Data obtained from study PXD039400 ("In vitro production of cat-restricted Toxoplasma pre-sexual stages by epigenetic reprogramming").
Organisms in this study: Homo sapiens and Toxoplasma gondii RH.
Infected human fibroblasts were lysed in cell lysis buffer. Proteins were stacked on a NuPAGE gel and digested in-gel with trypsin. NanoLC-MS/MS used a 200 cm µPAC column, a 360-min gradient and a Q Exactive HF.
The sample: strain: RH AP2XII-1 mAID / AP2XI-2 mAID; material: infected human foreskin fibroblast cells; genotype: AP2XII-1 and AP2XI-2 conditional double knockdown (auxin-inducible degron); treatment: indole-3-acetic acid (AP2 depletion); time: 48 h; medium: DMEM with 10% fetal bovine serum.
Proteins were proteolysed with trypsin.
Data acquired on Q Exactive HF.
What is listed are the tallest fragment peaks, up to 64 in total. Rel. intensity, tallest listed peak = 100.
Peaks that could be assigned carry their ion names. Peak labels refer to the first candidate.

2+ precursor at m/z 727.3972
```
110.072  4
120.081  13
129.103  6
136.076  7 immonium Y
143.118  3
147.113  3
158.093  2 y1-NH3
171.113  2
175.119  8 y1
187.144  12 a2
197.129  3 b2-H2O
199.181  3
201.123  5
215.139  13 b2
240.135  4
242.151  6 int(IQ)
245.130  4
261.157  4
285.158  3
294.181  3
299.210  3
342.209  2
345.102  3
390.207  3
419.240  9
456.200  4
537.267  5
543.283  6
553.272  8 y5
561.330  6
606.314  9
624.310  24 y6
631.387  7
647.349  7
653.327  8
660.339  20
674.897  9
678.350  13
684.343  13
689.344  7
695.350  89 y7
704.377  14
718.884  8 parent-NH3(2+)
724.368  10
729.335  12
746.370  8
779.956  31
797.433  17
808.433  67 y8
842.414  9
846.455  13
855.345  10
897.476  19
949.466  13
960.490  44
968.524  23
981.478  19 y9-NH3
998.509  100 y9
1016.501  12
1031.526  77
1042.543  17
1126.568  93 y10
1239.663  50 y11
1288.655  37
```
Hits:
  TLIQW[Trp->Kynurenin]LAASYAGR (prob. 90%)
Modifications: oxidation to kynurenine on W5
Elemental formula: C66H104N18O19
Calculated mass: 1452.7725 Da
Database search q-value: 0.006
Observed mass: 1452.780 Da